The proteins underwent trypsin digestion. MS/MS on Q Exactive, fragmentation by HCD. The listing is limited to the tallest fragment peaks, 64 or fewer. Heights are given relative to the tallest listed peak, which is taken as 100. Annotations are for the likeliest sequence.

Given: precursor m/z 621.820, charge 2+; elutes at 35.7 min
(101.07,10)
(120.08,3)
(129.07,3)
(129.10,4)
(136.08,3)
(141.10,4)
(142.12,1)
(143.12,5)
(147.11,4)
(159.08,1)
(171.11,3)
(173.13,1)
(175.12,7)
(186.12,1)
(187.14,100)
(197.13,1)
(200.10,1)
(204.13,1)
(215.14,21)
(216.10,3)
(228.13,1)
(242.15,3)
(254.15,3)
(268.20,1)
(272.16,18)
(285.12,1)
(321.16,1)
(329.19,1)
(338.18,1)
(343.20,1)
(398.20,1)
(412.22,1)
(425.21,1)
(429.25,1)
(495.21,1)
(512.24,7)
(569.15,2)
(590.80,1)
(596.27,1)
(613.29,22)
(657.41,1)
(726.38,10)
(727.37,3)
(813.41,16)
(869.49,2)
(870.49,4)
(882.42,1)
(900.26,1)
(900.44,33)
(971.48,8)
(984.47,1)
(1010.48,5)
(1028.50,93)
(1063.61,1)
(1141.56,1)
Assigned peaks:
187.14  a2
1028.50  y10
900.44  y8
613.29  y5
215.14  b2
272.16  b3
813.41  y7
101.07  internal-GA-28
726.38  y6
971.48  y9
175.12  y1
512.24  y4
143.12  internal-LG-28
1010.48  y10-18
129.07  internal-GA
242.15  internal-LGA
171.11  internal-LG
136.08  imm. Y
216.10  internal-GAS
254.15  b3-18
321.16  y2-17
425.21  y3
338.18  y2
596.27  y5-17
398.20  y7-18(2+)
343.20  b4
197.13  b2-18
412.22  b5-18
882.42  y8-18
159.08  internal-AS
Candidate sequences:
1) TLGASSITSSYR (99%)
Mods: none
Formula: C52H87N15O20
Explained intensity: 90%
Cleavages seen: 10 of 11
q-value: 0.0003
Observed mass: 1241.625 Da